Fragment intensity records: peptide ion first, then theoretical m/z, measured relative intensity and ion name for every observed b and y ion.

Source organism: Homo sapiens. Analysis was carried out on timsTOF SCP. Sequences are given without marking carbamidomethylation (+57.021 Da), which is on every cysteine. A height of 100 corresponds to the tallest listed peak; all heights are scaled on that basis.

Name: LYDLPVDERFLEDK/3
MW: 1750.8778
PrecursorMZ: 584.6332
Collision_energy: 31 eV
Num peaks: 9
392.182 77 b3
624.317 64 y10++
624.817 97 b10++
681.359 100 b11++
738.372 61 y12++
807.436 53 y6
819.904 72 y13++
936.479 45 y7
1248.626 30 b10

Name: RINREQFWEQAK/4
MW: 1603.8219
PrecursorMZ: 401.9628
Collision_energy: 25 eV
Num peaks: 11
270.672 70 b4++
335.193 88 b5++
346.208 79 y3
384.235 67 b3
399.222 100 b6++
472.757 82 b7++
475.251 83 y4
565.796 81 b8++
630.318 67 b9++
661.330 73 y5
669.379 16 b5

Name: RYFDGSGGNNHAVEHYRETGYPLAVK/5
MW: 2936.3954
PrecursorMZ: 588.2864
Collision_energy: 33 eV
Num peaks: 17
246.181 38 y2
291.637 81 b4++
317.218 61 y3
320.172 67 b2
430.302 44 y4
467.240 69 b3
527.355 58 y5
582.267 100 b4
603.258 77 b11++
638.776 5 b12++
639.289 50 b5
717.380 22 y12++
726.321 57 b6
831.436 50 y14++
866.954 58 y15++
935.484 56 y16++
954.406 45 b9

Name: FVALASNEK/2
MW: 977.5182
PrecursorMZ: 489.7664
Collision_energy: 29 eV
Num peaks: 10
247.144 7 b2
276.155 15 y2
318.181 34 b3
390.198 13 y3
477.230 28 y4
502.302 6 b5
548.267 38 y5
661.352 24 y6
732.389 100 y7
831.457 11 y8

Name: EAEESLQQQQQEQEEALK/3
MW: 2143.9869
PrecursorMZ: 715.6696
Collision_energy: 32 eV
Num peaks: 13
330.130 87 b3
459.172 24 b4
460.277 59 y4
546.204 75 b5
551.772 66 y9++
589.319 67 y5
679.831 100 y11++
717.378 78 y6
787.347 62 b7
846.420 38 y7
915.405 41 b8
974.479 56 y8
1102.537 29 y9

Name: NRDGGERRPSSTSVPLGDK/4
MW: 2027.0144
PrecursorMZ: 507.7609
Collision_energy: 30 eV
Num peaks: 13
262.140 86 y2
265.153 88 y5++
319.161 94 y3
386.178 72 b3
432.245 55 y4
500.221 100 b5
529.298 65 y5
622.336 95 y12++
628.366 55 y6
657.319 75 b12++
700.835 66 b13++
750.369 71 b14++
816.446 64 y8

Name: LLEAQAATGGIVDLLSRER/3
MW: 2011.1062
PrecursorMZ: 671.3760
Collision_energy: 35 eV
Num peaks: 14
304.162 47 y2
356.218 73 b3
427.255 41 b4
460.263 25 y3
494.283 36 y8++
607.846 69 y11++
626.351 47 b6
658.370 38 y12++
693.889 79 y13++
729.407 97 y14++
793.436 68 y15++
828.955 100 y16++
893.476 39 y17++
950.018 55 y18++

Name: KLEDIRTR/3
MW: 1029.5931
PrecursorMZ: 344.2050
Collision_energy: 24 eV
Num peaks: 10
273.180 79 y4++
330.693 60 y5++
371.229 54 b3
395.214 69 y6++
432.268 40 y3
451.756 100 y7++
486.256 47 b4
545.352 32 y4
660.379 18 y5
789.421 39 y6

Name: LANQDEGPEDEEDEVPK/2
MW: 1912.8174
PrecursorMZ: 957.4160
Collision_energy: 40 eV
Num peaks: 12
299.171 100 b3
472.277 66 y4
542.257 64 b5
587.304 40 y5
671.299 44 b6
716.346 56 y6
728.321 80 b7
845.389 76 y7
960.416 68 y8
1186.511 81 y10
1243.532 47 y11
1372.575 30 y12